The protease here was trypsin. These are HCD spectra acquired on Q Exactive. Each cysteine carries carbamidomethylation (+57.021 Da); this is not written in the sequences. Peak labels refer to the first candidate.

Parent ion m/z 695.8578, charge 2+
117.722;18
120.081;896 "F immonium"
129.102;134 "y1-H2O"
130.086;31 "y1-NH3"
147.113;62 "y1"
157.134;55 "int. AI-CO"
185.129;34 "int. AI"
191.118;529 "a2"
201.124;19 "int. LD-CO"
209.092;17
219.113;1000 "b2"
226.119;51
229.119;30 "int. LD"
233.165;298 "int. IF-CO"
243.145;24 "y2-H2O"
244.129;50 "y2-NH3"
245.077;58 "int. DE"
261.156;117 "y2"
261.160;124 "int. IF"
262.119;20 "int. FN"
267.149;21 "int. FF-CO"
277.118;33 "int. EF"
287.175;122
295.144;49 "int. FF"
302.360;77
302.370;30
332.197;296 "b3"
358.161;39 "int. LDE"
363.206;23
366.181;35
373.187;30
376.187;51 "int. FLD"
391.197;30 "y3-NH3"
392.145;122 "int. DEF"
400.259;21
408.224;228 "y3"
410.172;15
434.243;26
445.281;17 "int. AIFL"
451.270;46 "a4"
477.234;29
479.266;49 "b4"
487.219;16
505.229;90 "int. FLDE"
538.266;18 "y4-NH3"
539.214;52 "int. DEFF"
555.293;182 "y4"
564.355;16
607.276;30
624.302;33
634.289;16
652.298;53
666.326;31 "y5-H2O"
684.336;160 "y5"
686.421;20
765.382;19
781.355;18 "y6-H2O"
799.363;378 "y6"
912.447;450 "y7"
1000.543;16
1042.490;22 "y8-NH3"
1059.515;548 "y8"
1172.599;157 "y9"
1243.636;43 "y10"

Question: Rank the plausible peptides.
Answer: FAIFLDEFFNK (0.99)

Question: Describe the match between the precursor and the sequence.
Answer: theoretical_mz=695.8557; error=+3.0 ppm.

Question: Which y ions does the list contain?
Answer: y1, y2, y3, y4, y5, y6, y7, y8, y9 and y10.